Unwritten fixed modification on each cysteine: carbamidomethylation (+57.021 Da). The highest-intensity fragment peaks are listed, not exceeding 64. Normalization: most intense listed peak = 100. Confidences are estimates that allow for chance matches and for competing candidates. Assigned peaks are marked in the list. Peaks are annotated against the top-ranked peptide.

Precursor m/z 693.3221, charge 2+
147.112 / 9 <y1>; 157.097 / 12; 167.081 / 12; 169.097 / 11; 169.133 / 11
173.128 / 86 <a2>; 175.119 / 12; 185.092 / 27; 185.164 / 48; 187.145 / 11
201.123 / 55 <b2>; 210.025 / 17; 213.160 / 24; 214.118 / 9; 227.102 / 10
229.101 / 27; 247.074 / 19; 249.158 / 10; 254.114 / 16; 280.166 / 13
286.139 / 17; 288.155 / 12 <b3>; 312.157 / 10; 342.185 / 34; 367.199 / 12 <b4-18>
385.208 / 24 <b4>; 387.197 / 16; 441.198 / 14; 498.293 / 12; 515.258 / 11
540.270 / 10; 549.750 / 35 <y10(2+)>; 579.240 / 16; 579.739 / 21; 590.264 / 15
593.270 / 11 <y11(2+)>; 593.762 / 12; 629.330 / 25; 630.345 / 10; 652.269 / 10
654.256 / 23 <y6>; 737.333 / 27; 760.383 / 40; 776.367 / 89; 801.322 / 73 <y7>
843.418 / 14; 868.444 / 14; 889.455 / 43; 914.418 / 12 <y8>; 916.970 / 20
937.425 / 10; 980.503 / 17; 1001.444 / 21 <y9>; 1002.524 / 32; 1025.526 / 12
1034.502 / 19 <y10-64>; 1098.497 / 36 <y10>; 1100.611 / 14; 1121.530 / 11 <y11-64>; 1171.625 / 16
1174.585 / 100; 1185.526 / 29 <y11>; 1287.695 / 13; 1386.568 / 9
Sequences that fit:
* SISPSIFGGMDM(ox)K (possible)
* SISPSIFGGM(ox)DMK (possible)
Too few site-determining ions to place the modification firmly.
Precursor neutral mass: 1384.630 Da
Apparently also in the isolation window: VLGDLIFNQPDR/2 at m/z 693.87, with y1 175.119, b2 213.160, y3 387.197, b5 498.293, y4 515.258, y6 776.367, y7 889.455, y10 1174.585

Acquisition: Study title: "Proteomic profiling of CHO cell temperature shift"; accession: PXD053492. The sample comes from Cricetulus griseus. Conditions of this sample: strain: CHO-K1 (monoclonal antibody producing); material: cells; medium: SFM-II; treatment: 37 °C (no shift). The protease here was trypsin. Instrument and fragmentation method: Orbitrap Eclipse, HCD.